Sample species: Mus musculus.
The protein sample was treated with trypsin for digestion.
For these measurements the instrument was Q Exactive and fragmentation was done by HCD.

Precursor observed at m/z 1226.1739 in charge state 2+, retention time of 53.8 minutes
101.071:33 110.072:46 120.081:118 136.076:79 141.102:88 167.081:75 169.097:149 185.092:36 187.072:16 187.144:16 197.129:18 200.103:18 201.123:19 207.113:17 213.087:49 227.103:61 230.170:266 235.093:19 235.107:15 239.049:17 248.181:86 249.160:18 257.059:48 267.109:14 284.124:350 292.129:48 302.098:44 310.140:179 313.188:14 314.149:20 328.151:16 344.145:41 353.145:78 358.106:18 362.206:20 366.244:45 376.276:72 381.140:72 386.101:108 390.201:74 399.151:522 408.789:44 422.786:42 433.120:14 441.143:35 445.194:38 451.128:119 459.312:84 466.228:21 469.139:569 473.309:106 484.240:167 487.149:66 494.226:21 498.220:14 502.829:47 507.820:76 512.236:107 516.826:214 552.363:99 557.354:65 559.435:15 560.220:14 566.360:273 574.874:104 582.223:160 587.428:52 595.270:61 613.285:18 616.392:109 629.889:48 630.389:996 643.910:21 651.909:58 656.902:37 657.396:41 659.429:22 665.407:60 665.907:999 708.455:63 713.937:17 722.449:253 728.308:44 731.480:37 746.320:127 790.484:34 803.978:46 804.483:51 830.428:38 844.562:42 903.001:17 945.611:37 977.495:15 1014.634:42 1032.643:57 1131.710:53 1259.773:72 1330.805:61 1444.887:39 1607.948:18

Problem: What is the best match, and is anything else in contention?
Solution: {"[+229.1629]-K[+229.1629]GSITSVQAIYVPADDLTD": 0.99}

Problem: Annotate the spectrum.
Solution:
y2: 235.093
y7: 746.320
b1: 587.428
b3: 731.480
b4: 844.562
b5: 945.611
b6: 1032.643
b7: 1131.710
b8: 1259.773
b9: 1330.805
b9++: 665.907
b10++: 722.449
b11++: 803.978
y4-H2O: 445.194
y5-H2O: 560.220
y7-H2O: 728.308
b6-H2O: 1014.634
b9-H2O++: 656.902
b9-NH3++: 657.396
b10-NH3++: 713.937
a1: 559.435
internal PAD: 284.124
internal ADD: 302.098
internal QAI: 313.188
internal DDL: 344.145
internal PADD: 399.151
internal PADDL: 512.236
internal PADDLT: 613.285
imm. Q: 101.071
imm. Y: 136.076
tag ion: 230.170
b11++ isotope: 804.483

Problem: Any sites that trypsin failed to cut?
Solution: n = 1; after K1.